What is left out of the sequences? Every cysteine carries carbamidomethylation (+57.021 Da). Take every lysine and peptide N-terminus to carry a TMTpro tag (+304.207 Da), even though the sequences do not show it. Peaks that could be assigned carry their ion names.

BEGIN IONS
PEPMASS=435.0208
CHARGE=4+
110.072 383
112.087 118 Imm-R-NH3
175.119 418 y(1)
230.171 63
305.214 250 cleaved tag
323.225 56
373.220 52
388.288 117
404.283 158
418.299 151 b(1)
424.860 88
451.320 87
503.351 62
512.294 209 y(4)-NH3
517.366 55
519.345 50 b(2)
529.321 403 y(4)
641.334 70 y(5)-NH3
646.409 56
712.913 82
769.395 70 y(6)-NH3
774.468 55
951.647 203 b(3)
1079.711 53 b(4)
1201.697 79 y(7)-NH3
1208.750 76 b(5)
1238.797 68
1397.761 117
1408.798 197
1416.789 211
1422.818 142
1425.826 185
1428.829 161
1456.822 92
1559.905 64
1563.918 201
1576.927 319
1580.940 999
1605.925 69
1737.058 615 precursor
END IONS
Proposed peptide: LTKQEPTRR
Confidence in the match: 0.99
Alternative assignments: none
Modified residues: only the fixed ones
Formula: C63[13C]14H135N19[15N]4O21
Bonds covered: 6 of 8
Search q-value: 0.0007
Protein match: High mobility group nucleosome-binding domain-containing protein 3 (HMGN3, A0A9F3W1Y3)
Residues the ladder does not order: P6-R8

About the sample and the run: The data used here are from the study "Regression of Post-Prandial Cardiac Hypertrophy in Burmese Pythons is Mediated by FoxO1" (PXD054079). Sample species: Python bivittatus. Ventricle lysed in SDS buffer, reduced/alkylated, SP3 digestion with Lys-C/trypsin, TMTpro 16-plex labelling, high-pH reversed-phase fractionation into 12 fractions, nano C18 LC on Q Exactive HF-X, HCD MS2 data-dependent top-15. Experimental condition: material: heart ventricle tissue; mixed: pooled feeding timepoints (TMT multiplex). Proteolysis was carried out with trypsin. The peptides were measured on Q Exactive HF-X. Note that fragments of known charge are reported as if singly charged.